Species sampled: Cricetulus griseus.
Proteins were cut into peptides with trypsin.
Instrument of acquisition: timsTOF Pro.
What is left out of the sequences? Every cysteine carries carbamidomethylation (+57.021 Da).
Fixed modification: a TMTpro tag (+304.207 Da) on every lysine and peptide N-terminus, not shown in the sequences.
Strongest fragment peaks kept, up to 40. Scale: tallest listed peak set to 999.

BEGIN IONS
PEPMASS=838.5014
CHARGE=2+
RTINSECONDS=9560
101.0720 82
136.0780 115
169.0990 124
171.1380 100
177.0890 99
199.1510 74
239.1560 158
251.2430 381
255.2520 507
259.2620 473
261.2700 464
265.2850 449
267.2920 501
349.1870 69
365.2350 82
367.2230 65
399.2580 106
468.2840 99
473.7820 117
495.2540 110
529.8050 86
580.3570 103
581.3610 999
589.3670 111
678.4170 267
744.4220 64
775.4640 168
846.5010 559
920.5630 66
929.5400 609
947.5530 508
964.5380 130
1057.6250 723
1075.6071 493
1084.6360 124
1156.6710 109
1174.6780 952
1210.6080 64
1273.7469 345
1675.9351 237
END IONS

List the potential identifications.
- YLPPATQVVLISA (0.99)

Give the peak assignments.
b2 581.36, b8 1174.68, b6-H2O 929.54, b5 846.50, b6 947.55, b7 1075.61, b9 1273.75, b3 678.42, b4 775.46, internal PA 169.10, Imm-Y 136.08, internal PPATQ 495.25, b8-H2O 1156.67, y2 177.09, b1 468.28, Imm-Q 101.07

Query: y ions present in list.
y2.